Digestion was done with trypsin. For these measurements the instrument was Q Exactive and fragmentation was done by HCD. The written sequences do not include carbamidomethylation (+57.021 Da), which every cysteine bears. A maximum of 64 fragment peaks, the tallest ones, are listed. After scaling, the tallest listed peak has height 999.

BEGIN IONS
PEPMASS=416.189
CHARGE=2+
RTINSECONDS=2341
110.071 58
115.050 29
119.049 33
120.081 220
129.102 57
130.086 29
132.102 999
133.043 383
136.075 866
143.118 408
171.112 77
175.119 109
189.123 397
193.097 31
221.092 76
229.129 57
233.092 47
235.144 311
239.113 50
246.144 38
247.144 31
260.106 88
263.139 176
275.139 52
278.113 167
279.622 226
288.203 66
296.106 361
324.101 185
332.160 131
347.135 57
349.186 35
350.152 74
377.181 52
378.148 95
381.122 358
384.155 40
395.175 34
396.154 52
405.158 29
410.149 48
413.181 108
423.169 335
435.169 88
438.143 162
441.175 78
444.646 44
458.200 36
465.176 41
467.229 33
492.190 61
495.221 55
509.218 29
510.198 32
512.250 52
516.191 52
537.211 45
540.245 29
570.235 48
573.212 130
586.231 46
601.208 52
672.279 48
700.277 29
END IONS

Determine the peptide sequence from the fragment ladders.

Since the precursor at m/z 416.189 has charge 2+, its neutral mass is 830.363 Da.

y ions, from the C-terminus, starting at water plus a proton (19.018):
y1 132.102: +113.084 = L/I
y2 189.123: +57.021 = G
y3 246.144: +57.021 = G
Taking the last y ion from MH+ leaves 585.23 = a gap of unknown composition

Stepping through the b ions from the N-terminus, beginning from a proton (1.007):
b2 263.139: +262.132 = a gap that fits V + Y (order open)
b3 423.169: +160.030 = C(+57.02)
b4 586.231: +163.062 = Y
b 700.277: +114.046 = possibly N, or G + G
Final b -> MH+ less water: 113.08 = L/I

Putting the steps together: [262.132 Da]CYGGL. This is not a full sequence. L is written for L/I.

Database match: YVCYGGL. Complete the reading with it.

- YV: calculated 262.132, observed 262.132
The whole peptide comes to 830.363 Da, against 830.363 measured.

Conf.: 98%
Annotated peaks: 132.102 -> y1+; 133.043 -> imm. C(cam); 136.075 -> imm. Y; 171.112 -> y2-H2O+; 189.123 -> y2+; 235.144 -> a2+; 246.144 -> y3+; 263.139 -> b2+; 278.113 -> YGG internal; 381.122 -> CYG internal; 395.175 -> a3+; 405.158 -> b3-H2O+; 423.169 -> b3+; 438.143 -> CYGG internal; 586.231 -> b4+; 672.279 -> a6+; 700.277 -> b6+